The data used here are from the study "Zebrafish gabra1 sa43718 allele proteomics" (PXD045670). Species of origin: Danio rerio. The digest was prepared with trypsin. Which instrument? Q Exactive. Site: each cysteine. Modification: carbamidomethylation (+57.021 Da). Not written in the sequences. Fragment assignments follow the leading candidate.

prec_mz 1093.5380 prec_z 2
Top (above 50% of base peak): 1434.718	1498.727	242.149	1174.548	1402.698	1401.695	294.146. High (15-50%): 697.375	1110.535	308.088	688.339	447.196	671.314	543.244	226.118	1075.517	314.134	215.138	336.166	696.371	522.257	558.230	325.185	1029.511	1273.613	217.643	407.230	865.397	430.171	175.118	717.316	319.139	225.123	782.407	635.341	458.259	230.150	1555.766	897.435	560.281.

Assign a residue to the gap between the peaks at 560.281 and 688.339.
It works out to 128.058, which fits glutamine (Q) (residue mass 128.059).

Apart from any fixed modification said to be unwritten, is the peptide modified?
Yes (oxidation on M17).

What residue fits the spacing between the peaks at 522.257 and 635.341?
The gap equals 113.084 and corresponds to leucine or isoleucine (L/I), which has a residue mass of 113.084.

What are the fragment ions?
294.146  y2
407.230  y3
522.257  y4
635.341  y5
782.407  y6
897.435  y7
1174.548  y9
1273.613  y10
1498.727  y12
242.149  b2
560.281  b5
688.339  b6
230.150  y2-CH4SO
458.259  y4-CH4SO
1434.718  y12-CH4SO
225.123  b2-NH3
671.314  b6-NH3
226.118  QP internal
319.139  FGN internal
325.185  PQV internal
447.196  QFGN internal
717.316  PQVYND internal

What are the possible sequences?
LQFGNQPQVYNDFLDIM(ox)K
Conf.: very strong, 99%
Lower-ranked matches: none close

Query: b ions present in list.
b2, b5 and b6.

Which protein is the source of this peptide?
SIN3 transcription regulator family member Aa isoform X1 (sin3aa, A0AC58IVI6), residues 151 to 168 (other genes whose proteins hold it: 1).